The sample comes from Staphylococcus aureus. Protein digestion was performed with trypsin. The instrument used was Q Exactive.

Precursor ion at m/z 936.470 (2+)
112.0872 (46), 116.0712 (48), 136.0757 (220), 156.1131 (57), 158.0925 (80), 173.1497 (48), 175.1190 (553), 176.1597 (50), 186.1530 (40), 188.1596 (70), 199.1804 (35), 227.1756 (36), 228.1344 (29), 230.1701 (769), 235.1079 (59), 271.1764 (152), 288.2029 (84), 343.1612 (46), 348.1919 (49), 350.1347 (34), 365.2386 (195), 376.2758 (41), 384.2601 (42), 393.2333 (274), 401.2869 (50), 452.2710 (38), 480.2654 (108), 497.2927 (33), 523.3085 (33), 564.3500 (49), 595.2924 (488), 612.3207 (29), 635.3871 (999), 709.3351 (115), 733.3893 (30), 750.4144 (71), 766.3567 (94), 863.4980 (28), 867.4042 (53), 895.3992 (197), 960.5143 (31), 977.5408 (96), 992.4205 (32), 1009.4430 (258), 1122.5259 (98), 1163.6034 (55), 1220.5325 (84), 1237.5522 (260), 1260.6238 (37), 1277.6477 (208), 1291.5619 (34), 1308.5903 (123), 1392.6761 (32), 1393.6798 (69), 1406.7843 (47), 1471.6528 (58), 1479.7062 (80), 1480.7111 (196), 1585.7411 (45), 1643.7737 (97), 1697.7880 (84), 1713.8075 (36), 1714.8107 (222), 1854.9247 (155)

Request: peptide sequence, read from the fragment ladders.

Charge 2+ and m/z 936.470 put the neutral mass of the precursor at 1870.925 Da.

The y ladder begins at 19.018 (water plus a proton) and is read from the C-terminus:
y1 175.1190: +156.1012 = R
y2 288.2029: +113.0839 = L/I
y3 401.2869: +113.0840 = L/I
y4 564.3500: +163.0631 = Y
y5 635.3871: +71.0371 = A
y6 750.4144: +115.0273 = D
y7 863.4980: +113.0836 = L/I
y8 977.5408: +114.0428 = N
y(n) 1163.6034: +186.0626 = maybe W, or A + D, or E + G; order not shown
y(n) 1277.6477: +114.0443 = N
y(n) 1392.6761: +115.0284 = D
y(n) 1479.7062: +87.0301 = S
From the last y ion to the intact peptide (MH+): 392.23 = Y with the terminal +229.16

b series, read from the N-terminus, beginning at a proton (1.007):
b1 393.2333: +392.2260 = Y with the terminal +229.16
b2 480.2654: +87.0321 = S
b3 595.2924: +115.0270 = D
b4 709.3351: +114.0427 = N
b5 766.3567: +57.0216 = G
b6 895.3992: +129.0425 = E
b7 1009.4430: +114.0438 = N
b8 1122.5259: +113.0829 = L/I
b9 1237.5522: +115.0263 = D
b10 1308.5903: +71.0381 = A
b11 1471.6528: +163.0625 = Y
Last b -> MH+ - H2O (whole peptide): 382.27 = an unread stretch

Sequence matched: (tmt)-YSDNGENIDAYILR (theoretical mass 1870.926 Da). Telling L from I takes more than these masses.

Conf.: high, 99%
Labelled peaks: Imm-R-NH3 at 112.0872 | Imm-Y at 136.0757 | y1-NH3 at 158.0925 | y1 at 175.1190 | internal-IL-CO at 199.1804 | internal-IL at 227.1756 | internal-NI at 228.1344 | tag ion at 230.1701 | internal-AY at 235.1079 | y2-NH3 at 271.1764 | y2 at 288.2029 | internal-NID at 343.1612 | internal-AYI at 348.1919 | internal-DAY at 350.1347 | a1 at 365.2386 | y3-NH3 at 384.2601 | b1 at 393.2333 | y3 at 401.2869 | a2 at 452.2710 | b2 at 480.2654 | y4 at 564.3500 | b3 at 595.2924 | y5 at 635.3871 | b4 at 709.3351 | y6-NH3 at 733.3893 | y6 at 750.4144 | b5 at 766.3567 | y7 at 863.4980 | a6 at 867.4042 | b6 at 895.3992 | y8-NH3 at 960.5143 | y8 at 977.5408 | b7-NH3 at 992.4205 | b7 at 1009.4430 | b8 at 1122.5259 | y10 at 1163.6034 | b9-NH3 at 1220.5325 | b9 at 1237.5522 | y11-NH3 at 1260.6238 | y11 at 1277.6477 | b10-NH3 at 1291.5619 | b10 at 1308.5903 | y12 at 1392.6761 | b11 at 1471.6528 | y13 at 1479.7062